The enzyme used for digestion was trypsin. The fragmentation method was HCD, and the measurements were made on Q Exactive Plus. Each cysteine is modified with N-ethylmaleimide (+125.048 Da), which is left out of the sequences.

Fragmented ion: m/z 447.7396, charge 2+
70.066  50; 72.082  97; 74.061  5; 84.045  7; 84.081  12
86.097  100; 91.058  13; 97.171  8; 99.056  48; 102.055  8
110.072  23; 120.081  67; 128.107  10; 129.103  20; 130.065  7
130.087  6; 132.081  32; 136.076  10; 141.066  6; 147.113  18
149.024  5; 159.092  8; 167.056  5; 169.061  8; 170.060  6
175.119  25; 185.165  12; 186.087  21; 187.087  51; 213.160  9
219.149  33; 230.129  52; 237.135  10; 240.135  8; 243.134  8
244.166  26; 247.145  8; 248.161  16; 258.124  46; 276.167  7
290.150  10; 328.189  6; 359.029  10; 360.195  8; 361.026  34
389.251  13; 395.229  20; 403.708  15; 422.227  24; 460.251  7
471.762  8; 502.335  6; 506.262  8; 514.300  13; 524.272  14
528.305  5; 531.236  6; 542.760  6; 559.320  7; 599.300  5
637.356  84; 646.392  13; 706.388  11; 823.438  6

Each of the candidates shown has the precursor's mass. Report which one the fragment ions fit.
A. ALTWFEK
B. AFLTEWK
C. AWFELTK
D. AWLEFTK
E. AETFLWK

Option D. Tally of matched b and y ions: 2 for A, 2 for B, 5 for C, 7 for D and 2 for E.

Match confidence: almost certain, 99%
Fragment matches: y(1) +K at 147.11, y(2) +T at 248.16, y(3) +F at 395.23, y(4) +E at 524.27, y(5) +L at 637.36, y(6) +W at 823.44, b(2) +AW at 258.12, y(1)-H2O at 129.10, y(1)-NH3 at 130.09, y(4)-H2O at 506.26, y(6)-NH3 2+ at 403.71, a(2) at 230.13, immonium T at 74.06, immonium E-H2O at 84.05, immonium K-NH3 at 84.08, immonium L/I at 86.10, immonium E at 102.06, immonium F at 120.08, immonium W at 159.09